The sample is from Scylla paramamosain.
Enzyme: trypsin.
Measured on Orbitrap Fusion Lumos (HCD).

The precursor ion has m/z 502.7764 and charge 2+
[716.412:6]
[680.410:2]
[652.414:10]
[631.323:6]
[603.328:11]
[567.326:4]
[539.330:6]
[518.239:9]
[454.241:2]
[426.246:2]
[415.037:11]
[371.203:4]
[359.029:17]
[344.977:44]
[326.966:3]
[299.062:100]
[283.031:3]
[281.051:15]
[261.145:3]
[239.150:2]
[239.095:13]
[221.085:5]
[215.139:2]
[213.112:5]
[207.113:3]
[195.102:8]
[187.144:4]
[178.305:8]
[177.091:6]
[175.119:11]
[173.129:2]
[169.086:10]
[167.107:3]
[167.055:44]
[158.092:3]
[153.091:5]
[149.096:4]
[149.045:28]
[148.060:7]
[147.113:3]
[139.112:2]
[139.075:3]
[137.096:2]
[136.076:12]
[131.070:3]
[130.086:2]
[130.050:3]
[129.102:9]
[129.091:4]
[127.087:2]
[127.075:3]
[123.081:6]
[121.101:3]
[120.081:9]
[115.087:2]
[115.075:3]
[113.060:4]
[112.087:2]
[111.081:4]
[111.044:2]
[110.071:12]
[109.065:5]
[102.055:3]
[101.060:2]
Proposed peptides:
* VRDM(ox)LILE | likely
Measured neutral mass: 1003.538 Da
Ions assigned:
[716.412:6] = none
[680.410:2] = b6-CH4SO
[652.414:10] = none
[631.323:6] = b5
[603.328:11] = a5
[567.326:4] = b5-CH4SO
[539.330:6] = none
[518.239:9] = b4
[454.241:2] = b4-CH4SO
[426.246:2] = none
[415.037:11] = none
[371.203:4] = b3
[359.029:17] = none
[344.977:44] = none
[326.966:3] = none
[299.062:100] = none
[283.031:3] = none
[281.051:15] = none
[261.145:3] = y2
[239.150:2] = b2-NH3
[239.095:13] = none
[221.085:5] = none
[215.139:2] = none
[213.112:5] = none
[207.113:3] = none
[195.102:8] = none
[187.144:4] = none
[178.305:8] = none
[177.091:6] = none
[175.119:11] = none
[173.129:2] = none
[169.086:10] = none
[167.107:3] = none
[167.055:44] = none
[158.092:3] = none
[153.091:5] = none
[149.096:4] = none
[149.045:28] = none
[148.060:7] = y1
[147.113:3] = none
[139.112:2] = none
[139.075:3] = none
[137.096:2] = none
[136.076:12] = none
[131.070:3] = none
[130.086:2] = none
[130.050:3] = y1-H2O
[129.102:9] = none
[129.091:4] = none
[127.087:2] = none
[127.075:3] = none
[123.081:6] = none
[121.101:3] = none
[120.081:9] = none
[115.087:2] = none
[115.075:3] = none
[113.060:4] = none
[112.087:2] = immonium R-NH3
[111.081:4] = none
[111.044:2] = none
[110.071:12] = none
[109.065:5] = none
[102.055:3] = immonium E
[101.060:2] = none